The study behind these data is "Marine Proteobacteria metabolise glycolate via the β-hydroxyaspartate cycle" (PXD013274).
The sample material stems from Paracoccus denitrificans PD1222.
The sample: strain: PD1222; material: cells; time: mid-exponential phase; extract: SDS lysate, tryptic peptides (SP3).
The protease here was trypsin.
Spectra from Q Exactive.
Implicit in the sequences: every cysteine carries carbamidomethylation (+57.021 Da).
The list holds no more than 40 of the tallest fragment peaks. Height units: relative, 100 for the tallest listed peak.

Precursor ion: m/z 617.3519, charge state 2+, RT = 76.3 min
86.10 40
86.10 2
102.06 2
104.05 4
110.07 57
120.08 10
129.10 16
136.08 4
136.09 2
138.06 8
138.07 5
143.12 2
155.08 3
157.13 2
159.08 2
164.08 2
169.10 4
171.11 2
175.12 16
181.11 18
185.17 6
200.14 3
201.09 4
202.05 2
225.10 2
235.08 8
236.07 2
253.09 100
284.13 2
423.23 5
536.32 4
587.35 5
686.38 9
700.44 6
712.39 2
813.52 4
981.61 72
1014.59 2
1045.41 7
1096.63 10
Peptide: HDPALLAVLER
Match probability: 0.99
Lower-ranked matches: none
PTMs: none
Error: +1.2 ppm
Explained intensity: 72%
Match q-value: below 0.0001
Protein match: Biopolymer transporter ExbB (Pden_1405, A1B1W2)
Protein's organism: Paracoccus denitrificans
Measured neutral mass: 1232.689 Da
Matched peaks:
- imm. L/I, 86.10
- imm. E, 102.06
- imm. H, 110.07
- int AV-CO, 143.12
- int PA, 169.10
- int AV, 171.11
- y1, 175.12
- a2, 225.10
- b2-H2O, 235.08
- b2, 253.09
- int DPA, 284.13
- y5, 587.35
- y6, 700.44
- y7, 813.52
- y9, 981.61
- y10, 1096.63